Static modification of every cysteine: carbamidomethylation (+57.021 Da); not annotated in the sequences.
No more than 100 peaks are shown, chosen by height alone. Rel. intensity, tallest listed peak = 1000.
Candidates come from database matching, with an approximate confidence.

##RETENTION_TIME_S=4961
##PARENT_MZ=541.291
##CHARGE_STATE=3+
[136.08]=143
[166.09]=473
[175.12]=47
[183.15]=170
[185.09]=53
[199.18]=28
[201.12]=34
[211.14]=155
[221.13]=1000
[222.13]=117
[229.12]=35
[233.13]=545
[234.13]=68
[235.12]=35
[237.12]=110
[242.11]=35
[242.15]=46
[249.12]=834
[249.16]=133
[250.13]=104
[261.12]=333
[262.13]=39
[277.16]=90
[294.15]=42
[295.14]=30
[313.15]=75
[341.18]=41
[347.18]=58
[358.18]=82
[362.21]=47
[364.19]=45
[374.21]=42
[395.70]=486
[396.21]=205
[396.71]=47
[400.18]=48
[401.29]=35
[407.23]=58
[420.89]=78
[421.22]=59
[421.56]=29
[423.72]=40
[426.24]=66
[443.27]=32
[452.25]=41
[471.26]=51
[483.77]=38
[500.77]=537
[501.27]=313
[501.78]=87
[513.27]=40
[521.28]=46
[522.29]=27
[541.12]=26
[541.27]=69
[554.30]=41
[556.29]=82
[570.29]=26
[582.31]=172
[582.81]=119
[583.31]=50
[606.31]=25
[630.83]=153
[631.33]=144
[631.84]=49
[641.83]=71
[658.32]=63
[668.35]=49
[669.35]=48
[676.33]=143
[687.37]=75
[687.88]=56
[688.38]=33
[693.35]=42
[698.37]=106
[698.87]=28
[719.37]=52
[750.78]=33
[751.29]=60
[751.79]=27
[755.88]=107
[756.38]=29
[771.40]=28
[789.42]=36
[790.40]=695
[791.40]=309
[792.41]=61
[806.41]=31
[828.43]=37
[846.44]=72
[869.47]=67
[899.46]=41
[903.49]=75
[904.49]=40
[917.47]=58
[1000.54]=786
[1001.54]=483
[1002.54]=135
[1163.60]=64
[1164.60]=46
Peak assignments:
| m/z | ion |
|---|---|
| 175.12 | y1 |
| 556.29 | y4 |
| 693.35 | y5 |
| 347.18 | y5++ |
| 790.40 | y6 |
| 395.70 | y6++ |
| 903.49 | y7 |
| 452.25 | y7++ |
| 1000.54 | y8 |
| 500.77 | y8++ |
| 1163.60 | y9 |
| 582.31 | y9++ |
| 630.83 | y10++ |
| 420.89 | y10+++ |
| 687.37 | y11++ |
| 249.12 | b2 |
| 362.21 | b3 |
| 719.37 | b6 |
| 221.13 | a2 |
| 183.15 | internal IP-CO |
| 211.14 | internal IP |
| 233.13 | internal PY-CO |
| 235.12 | internal PH |
| 261.12 | internal PY |
| 358.18 | internal PYP |
| 374.21 | internal IPY |
| 471.26 | internal IPYP |
| 136.08 | imm. Y |
| 222.13 | a2 M+1 |
| 234.13 | internal PY-CO M+1 |
| 250.13 | b2 M+1 |
| 262.13 | internal PY M+1 |
| 396.21 | y6++ M+1 |
| 396.71 | y6++ M+2 |
| 421.22 | y10+++ M+1 |
| 421.56 | y10+++ M+2 |
| 501.27 | y8++ M+1 |
| 501.78 | y8++ M+2 |
| 582.81 | y9++ M+1 |
| 583.31 | y9++ M+2 |
| 631.33 | y10++ M+1 |
| 631.84 | y10++ M+2 |
| 687.88 | y11++ M+1 |
| 688.38 | y11++ M+2 |
| 791.40 | y6 M+1 |
| 792.41 | y6 M+2 |
| 904.49 | y7 M+1 |
| 1001.54 | y8 M+1 |
| 1002.54 | y8 M+2 |
| 1164.60 | y9 M+1 |
Peptide call: TFIPYPLPHFAYR
Assignment confidence: firm, 99%
From protein: NADH dehydrogenase [ubiquinone] 1 alpha subcomplex subunit 9, mitochondrial (Ndufa9, G3GUK6)
Location: 287-299
Protein's organism: Cricetulus griseus
Measured neutral mass: 1620.851 Da
Residues the ladder does not order: T1-F2, F10-Y12

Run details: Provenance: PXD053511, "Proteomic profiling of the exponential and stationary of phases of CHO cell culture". Taxon: Cricetulus griseus. Recorded for this sample: strain: CHO-K1GS (non-antibody producing); material: cell pellet; medium: CD FortiCHO with 4 mM L-glutamine; treatment: cycloheximide before harvest; dose: 100 µg/ml for 5 min; time: 96 h (exponential phase). Digestion enzyme: trypsin. Instrument: Orbitrap Eclipse, HCD.